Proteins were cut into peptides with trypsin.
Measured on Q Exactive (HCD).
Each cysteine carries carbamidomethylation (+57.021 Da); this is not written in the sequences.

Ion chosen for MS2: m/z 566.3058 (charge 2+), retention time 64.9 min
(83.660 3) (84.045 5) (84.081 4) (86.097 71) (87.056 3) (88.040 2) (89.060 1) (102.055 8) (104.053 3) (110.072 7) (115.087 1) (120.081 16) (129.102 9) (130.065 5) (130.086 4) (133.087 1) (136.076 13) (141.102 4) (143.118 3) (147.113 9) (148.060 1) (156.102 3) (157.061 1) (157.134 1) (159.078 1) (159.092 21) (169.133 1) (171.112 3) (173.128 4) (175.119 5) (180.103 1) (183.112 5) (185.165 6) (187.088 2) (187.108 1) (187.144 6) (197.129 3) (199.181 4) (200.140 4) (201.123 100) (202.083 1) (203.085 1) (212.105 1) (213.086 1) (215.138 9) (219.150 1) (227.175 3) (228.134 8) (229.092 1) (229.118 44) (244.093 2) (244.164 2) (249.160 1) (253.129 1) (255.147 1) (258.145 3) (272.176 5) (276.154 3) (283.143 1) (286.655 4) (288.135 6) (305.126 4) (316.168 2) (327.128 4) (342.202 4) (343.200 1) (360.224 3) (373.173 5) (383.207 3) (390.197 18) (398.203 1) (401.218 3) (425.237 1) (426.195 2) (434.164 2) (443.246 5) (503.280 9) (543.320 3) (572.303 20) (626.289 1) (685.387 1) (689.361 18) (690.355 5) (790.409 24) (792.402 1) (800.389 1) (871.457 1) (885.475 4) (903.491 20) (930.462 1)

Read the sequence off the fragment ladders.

The neutral mass calculated from the precursor m/z 566.3058 and charge 2+ is 1130.597 Da.

Here is the y series, read from the C-terminus and starting from water plus a proton (19.018):
y1 147.113: +128.095 = K
y2 276.154: +129.041 = E
y3 390.197: +114.043 = N
y4 503.280: +113.083 = L/I
y5 689.361: +186.081 = W
y6 790.409: +101.048 = T
y7 903.491: +113.082 = L/I
Step from the last y ion to MH+: 228.11 = tentatively D + L/I, or E + V, order unknown

The b ions, taken from the N-terminus, build up from a proton (1.007):
b2 229.118: +228.111 = tentatively D + L/I, or E + V, or M + P, order unknown
b3 342.202: +113.084 = L/I
b4 443.246: +101.044 = T

The steps fix [gap 228.111]LTWLNEK, where a mass stands for residues that they leave open. L is written for L/I.

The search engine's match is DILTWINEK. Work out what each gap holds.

DI weighs 228.111, for the gap of 228.111.
Total: 1130.597 Da calculated, 1130.597 Da from the precursor.

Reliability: firm
Assignments:
* 201.123 = a2
* 86.097 = immonium L/I
* 229.118 = b2
* 790.409 = y6
* 159.092 = immonium W
* 903.491 = y7
* 689.361 = y5
* 390.197 = y3
* 503.280 = y4
* 215.138 = int. LT
* 147.113 = y1
* 129.102 = y1-H2O
* 228.134 = int. IN
* 102.055 = immonium E
* 187.144 = int. LT-CO
* 288.135 = int. TW
* 443.246 = b4
* 84.045 = immonium E-H2O
* 373.173 = y3-NH3
* 199.181 = int. IL-CO
* 84.081 = immonium K-NH3
* 885.475 = y7-H2O
* 342.202 = b3
* 130.086 = y1-NH3
* 200.140 = int. IN-CO
* 383.207 = int. LTW-H2O
* 258.145 = y2-H2O
* 197.129 = int. LT-H2O
* 87.056 = immonium N
* 227.175 = int. IL
* 401.218 = int. LTW
* 276.154 = y2
* 88.040 = a1
* 244.093 = int. NE
* 425.237 = b4-H2O